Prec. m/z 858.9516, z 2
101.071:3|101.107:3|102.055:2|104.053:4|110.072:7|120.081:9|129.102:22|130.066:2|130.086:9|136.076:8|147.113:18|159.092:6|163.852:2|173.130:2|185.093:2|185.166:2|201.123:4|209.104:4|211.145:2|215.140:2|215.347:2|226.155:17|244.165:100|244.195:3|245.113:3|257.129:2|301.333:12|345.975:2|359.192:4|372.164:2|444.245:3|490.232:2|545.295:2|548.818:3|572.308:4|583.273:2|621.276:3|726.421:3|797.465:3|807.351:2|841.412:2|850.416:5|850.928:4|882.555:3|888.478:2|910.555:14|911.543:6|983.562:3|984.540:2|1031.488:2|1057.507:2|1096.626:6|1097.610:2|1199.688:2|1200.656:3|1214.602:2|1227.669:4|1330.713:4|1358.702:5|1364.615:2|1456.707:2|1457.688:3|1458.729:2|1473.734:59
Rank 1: RINTLQAIWMMDPK (prob. 0.99)
Chemical formula: C76H125N21O20S2
Cleavages seen: 8 of 13
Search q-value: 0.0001
Organism: Mus musculus
Neutral mass: 1715.889 Da
Labelled peaks:
101.071	imm Q
101.107	imm K
104.053	imm M
129.102	y1-H2O
130.086	y1-NH3
147.113	y1
159.092	imm W
215.140	int TL
226.155	y2-H2O
244.165	y2
359.192	y3
490.232	y4
548.818	b9²⁺
621.276	y5
726.421	b6
797.465	b7
807.351	y6
882.555	a8
910.555	b8
1096.626	b9
1214.602	y10-H2O
1227.669	b10
1330.713	a11
1358.702	b11
1456.707	b12-NH3
1473.734	b12

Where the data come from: Taxonomy: Mus musculus. Label-free total protein approach proteomics comparing young (1 month) and aged (22 month) mouse brains. Hippocampus, frontal cortex and cerebellum from five animals per age group were analysed to assess age-related changes in energy metabolism and neurotransmission proteins. Sample conditions: strain: C57BL/10J; extract: SDS lysate, MED FASP LysC and trypsin digest. The peptides result from digestion with trypsin. The mass spectrometer used was Q Exactive HF, with HCD as the fragmentation method.